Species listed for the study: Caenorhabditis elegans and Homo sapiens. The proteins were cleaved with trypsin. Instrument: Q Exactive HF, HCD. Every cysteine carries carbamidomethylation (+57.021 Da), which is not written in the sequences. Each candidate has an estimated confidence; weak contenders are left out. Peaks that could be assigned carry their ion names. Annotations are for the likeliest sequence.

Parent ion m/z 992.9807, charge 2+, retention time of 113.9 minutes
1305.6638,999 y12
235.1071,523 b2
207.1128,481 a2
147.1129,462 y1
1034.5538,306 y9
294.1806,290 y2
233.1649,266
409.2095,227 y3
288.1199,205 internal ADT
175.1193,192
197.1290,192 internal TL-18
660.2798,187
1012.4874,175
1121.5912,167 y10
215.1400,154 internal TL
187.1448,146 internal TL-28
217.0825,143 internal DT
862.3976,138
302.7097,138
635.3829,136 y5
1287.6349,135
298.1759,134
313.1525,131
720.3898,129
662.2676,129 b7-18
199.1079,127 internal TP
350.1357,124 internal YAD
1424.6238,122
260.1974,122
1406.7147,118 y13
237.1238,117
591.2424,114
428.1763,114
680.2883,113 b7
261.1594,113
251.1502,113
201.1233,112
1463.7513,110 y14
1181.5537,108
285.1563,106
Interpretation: AYADTGTPSSPSNTLIDFK
Probability correct: 0.99
PTMs: none; Molecular formula: C87H133N21O32; Error: +2.2 ppm; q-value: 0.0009; From protein: CUB-like domain-containing protein (CELE_H20E11.1, Q9TYY9); Position in protein: 297-315; Residues whose order the peaks leave open: A1-Y2, A3-T5, P8-S9, P11-T14